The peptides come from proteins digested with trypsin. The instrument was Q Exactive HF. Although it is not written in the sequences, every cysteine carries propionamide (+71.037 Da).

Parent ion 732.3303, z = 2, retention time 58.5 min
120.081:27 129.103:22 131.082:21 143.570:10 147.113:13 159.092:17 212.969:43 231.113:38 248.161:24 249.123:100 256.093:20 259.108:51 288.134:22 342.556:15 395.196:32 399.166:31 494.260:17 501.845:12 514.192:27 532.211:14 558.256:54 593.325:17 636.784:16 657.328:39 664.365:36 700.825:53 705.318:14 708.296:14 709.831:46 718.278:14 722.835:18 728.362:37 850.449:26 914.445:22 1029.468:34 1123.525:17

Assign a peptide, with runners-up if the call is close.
{"EFGTDWAVYM(+15.99)TK": "99%"}

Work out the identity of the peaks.
147.113 = y1, 248.161 = y2, 395.196 = y3, 558.256 = y4, 657.328 = y5, 728.362 = y6, 914.445 = y7, 1029.468 = y8, 129.103 = y1-H2O, 494.260 = y4-CH4SO, 664.365 = y6-CH4SO, 850.449 = y7-CH4SO, 259.108 = b2-H2O, 718.278 = b6-H2O, 249.123 = a2, 120.081 = immonium F, 159.092 = immonium W

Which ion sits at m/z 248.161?
The identity of the m/z 248.161 peak is y2: the last 2 residues (TK), charge 1+.

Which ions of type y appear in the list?
y1, y2, y3, y4, y5, y6, y7 and y8.